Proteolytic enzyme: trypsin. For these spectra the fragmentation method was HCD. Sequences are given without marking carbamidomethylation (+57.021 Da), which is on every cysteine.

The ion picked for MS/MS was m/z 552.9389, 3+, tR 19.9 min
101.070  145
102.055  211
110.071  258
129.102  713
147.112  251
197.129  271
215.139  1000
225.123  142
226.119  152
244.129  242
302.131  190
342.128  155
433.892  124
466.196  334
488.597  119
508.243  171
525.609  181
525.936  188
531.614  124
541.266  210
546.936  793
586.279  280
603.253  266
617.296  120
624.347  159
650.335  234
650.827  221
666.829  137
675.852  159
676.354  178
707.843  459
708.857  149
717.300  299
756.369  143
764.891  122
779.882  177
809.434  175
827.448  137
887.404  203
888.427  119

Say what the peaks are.
y1 +K 147.112
y4 +GM(+15.99)D 466.196
y5 +H 603.253
y5^2 302.131
y6 +N 717.300
y8 +GL 887.404
y9^2 +Q 508.243
y11^2 +GV 586.279
y12^2 +K 650.335
y13^2 +D 707.843
y1-H2O 129.102
y2-H2O 244.129
b2-H2O 225.123
a1 102.055
a2 215.139
parent-H2O^3 546.936
Q immonium 101.070
H immonium 110.071

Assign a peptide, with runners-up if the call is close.
  ELDKGVQGLNHGM(+15.99)DK | very strong, 99%

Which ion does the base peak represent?
The signal at m/z 215.139 is annotated a2: the first 2 residues (EL), charge 1+, minus CO.